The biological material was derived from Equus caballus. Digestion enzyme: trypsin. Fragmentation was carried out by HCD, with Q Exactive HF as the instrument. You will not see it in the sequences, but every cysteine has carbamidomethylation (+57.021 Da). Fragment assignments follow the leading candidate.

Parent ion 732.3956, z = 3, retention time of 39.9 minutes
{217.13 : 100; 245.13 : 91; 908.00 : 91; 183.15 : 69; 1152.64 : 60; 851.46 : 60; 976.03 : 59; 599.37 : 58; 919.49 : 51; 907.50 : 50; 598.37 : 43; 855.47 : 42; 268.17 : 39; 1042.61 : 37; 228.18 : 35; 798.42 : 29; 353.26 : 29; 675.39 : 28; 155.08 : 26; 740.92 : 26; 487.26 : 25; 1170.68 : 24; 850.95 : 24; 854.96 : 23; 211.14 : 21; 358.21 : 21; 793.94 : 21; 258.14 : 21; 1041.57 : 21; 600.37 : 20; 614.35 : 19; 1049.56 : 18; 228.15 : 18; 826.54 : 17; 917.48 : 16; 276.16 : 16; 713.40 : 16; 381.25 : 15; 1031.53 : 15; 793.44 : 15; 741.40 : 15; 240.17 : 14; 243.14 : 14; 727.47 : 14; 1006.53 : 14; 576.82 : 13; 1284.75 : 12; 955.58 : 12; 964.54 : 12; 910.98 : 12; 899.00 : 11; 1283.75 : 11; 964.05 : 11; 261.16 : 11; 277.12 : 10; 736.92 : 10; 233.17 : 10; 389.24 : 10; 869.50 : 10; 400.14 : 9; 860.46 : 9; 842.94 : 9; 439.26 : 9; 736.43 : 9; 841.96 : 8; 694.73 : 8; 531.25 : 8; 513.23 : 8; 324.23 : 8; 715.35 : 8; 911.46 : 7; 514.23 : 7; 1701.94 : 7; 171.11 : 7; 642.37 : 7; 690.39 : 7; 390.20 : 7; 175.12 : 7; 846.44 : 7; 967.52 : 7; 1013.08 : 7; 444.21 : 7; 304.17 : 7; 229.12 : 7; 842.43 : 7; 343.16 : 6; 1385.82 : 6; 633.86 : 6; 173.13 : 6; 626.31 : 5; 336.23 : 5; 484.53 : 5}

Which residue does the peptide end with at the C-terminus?
The residue is lysine (K).

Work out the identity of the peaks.
- 276.16: y_2 +EK
- 389.24: y_3 +L
- 614.35: y_6 +PAG
- 1152.64: y_11
- 576.82: y_11(2+)
- 690.39: y_13(2+) +NL
- 798.42: y_15(2+) +DT
- 854.96: y_16(2+) +L
- 919.49: y_17(2+) +E
- 976.03: y_18(2+) +L
- 1049.56: y_19(2+) +F
- 245.13: b_2 +PF
- 358.21: b_3 +L
- 487.26: b_4 +E
- 258.14: y_2-H2O
- 967.52: y_9-NH3
- 910.98: y_17-NH3(2+)
- 217.13: a_2
- 390.20: FLE internal
- 444.21: LDTN internal
- 855.47: y_16(2+)+i

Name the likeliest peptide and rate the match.
  PFLELDTNLPADRVPAGLEK (0.99)
Further peaks fit a co-eluting peptide: IGPILDNSTLQSEVKPILEK, charge 3, m/z 732.08; its peaks: b_2 171.11, b_3 268.17, b_4 381.25, y_5 599.37, y_6 727.47, y_7 826.54, y_8 955.58, y_9 1042.61, y_10 1170.68, y_11 1283.75